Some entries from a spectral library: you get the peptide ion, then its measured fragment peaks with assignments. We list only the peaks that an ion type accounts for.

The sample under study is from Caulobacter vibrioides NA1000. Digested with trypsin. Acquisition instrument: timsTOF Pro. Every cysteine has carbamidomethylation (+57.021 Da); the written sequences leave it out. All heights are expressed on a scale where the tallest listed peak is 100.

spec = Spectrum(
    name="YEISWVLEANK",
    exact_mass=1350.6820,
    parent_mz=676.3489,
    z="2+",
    peaks={
    213.1620: (30, "int(VL)"),
    261.1546: (23, "y2"),
    265.1180: (24, "a2"),
    293.1148: (61, "b2"),
    332.1964: (60, "y3"),
    443.2197: (23, "y4-18"),
    461.2294: (37, "y4"),
    493.2348: (27, "b4"),
    530.2937: (19, "y9^2"),
    574.3198: (100, "y5"),
    586.3093: (33, "y10-17^2"),
    661.3046: (10, "b5-18"),
    673.3884: (87, "y6"),
    679.3141: (20, "b5"),
    946.5061: (83, "y8"),
    1042.5735: (17, "y9-17"),
    1059.5693: (76, "y9"),
    1188.6357: (38, "y10")
}
)
Estimated probability: 99%

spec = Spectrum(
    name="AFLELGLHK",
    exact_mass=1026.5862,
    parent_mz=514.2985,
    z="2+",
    peaks={
    219.1142: (10, "b2"),
    261.1590: (2, "int(FL)"),
    266.1598: (5, "y2-18"),
    284.1673: (7, "y2"),
    390.2044: (6, "int(FLE)"),
    397.2506: (6, "y3"),
    405.2467: (3, "y7^2"),
    413.2420: (5, "int(LELG)"),
    421.2568: (5, "int(LGLH)"),
    433.2455: (4, "a4"),
    454.2803: (16, "y4"),
    461.2404: (2, "b4"),
    469.7710: (3, "y8-18^2"),
    478.7821: (15, "y8^2"),
    567.3598: (60, "y5"),
    574.3311: (2, "b5"),
    678.3945: (11, "y6-18"),
    696.4032: (88, "y6"),
    791.4739: (2, "y7-18"),
    792.4676: (3, "y7-17"),
    809.4843: (100, "y7"),
    956.5690: (7, "y8")
}
)
Estimated probability: 99%

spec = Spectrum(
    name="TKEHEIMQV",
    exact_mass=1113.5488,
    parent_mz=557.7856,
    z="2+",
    peaks={
    229.1171: (14, "y2-17"),
    396.1509: (13, "int(EHE)"),
    548.7793: (8, "p-18^2"),
    597.2994: (8, "a5"),
    625.2944: (17, "b5"),
    738.3841: (25, "b6"),
    869.4193: (62, "b7"),
    980.4564: (23, "b8-17"),
    997.4805: (100, "b8")
}
)
Estimated probability: 90%

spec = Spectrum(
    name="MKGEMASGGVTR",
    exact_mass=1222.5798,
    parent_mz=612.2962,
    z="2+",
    peaks={
    259.1364: (1, "y2-17"),
    317.1668: (1, "b3"),
    429.1848: (1, "b4-17"),
    432.2574: (1, "y4"),
    446.2084: (2, "b4"),
    473.7296: (1, "y10-18^2"),
    474.2088: (1, "y10-17^2"),
    538.2662: (2, "y11-17^2"),
    576.3130: (4, "y6"),
    577.2379: (1, "b5"),
    603.2892: (3, "p-18^2"),
    647.3495: (10, "y7"),
    648.2899: (2, "b6"),
    778.3853: (9, "y8"),
    907.4179: (1, "y9"),
    946.4523: (2, "y10-18"),
    964.4539: (22, "y10"),
    1092.5448: (18, "y11"),
    1223.5874: (100, "p")
}
)
Estimated probability: 99%

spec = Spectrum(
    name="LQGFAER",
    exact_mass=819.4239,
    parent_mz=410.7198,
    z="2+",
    peaks={
    290.1446: (4, "y5^2"),
    345.1720: (6, "y6-18^2"),
    375.1975: (12, "y3"),
    505.2429: (2, "y4-17"),
    522.2667: (16, "y4"),
    561.2840: (5, "y5-18"),
    579.2878: (100, "y5"),
    689.3416: (3, "y6-18"),
    690.3269: (15, "y6-17"),
    707.3492: (25, "y6")
}
)
Estimated probability: 95%

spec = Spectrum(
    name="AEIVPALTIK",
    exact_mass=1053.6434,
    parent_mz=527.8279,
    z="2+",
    peaks={
    215.1392: (1, "int(LT)"),
    260.1978: (1, "y2"),
    314.1712: (13, "b3"),
    361.2450: (4, "y3"),
    371.2437: (1, "y7^2"),
    383.2297: (12, "int(PALT)"),
    474.3291: (6, "y4"),
    496.3101: (3, "int(PALTI)"),
    545.3621: (1, "y5"),
    624.4106: (4, "y6-18"),
    642.4191: (100, "y6"),
    741.4866: (42, "y7"),
    854.5740: (29, "y8")
}
)
Estimated probability: 99%